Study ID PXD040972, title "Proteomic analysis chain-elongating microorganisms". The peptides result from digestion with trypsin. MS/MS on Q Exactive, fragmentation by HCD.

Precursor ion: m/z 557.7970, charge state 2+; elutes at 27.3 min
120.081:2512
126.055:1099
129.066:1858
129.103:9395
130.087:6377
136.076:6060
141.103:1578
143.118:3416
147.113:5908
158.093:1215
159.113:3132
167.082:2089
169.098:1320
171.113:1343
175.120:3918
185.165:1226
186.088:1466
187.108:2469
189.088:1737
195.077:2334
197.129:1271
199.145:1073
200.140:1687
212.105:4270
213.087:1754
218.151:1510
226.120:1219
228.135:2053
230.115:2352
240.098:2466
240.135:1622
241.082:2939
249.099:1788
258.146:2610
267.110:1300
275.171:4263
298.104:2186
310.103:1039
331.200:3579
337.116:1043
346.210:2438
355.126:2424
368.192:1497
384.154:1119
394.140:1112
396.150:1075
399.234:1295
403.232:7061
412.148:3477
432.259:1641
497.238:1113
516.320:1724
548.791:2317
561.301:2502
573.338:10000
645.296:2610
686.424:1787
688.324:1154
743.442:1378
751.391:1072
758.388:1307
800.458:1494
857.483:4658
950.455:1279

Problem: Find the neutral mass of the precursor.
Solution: By the relation M = (m/z − 1.00728) × 2, M is 1113.579 Da.

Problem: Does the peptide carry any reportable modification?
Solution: No modification to report.

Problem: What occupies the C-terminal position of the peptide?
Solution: Lysine (K).

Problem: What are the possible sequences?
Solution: QEGGGLGLGAGAK
Probability correct: 99%

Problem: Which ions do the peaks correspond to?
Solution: int. GA = 129.066, y1-H2O = 129.103, y1-NH3 = 130.087, int. GL-CO = 143.118, y1 = 147.113, int. GL = 171.113, int. GAG = 186.088, y2-H2O = 200.140, y2 = 218.151, int. GGL = 228.135, a2 = 230.115, b2-H2O = 240.098, b2-NH3 = 241.082, y3-NH3 = 258.146, y3 = 275.171, b3-NH3 = 298.104, y4 = 346.210, b4-NH3 = 355.126, y5 = 403.232, b5-NH3 = 412.148, y6 = 516.320, precursor-H2O++ = 548.791, y7 = 573.338, y8 = 686.424, y9 = 743.442, y10 = 800.458, y11 = 857.483

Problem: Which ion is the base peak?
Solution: m/z 573.338 is y7: the last 7 residues (GLGAGAK), charge 1+.

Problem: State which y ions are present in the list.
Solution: y1, y2, y3, y4, y5, y6, y7, y8, y9, y10 and y11.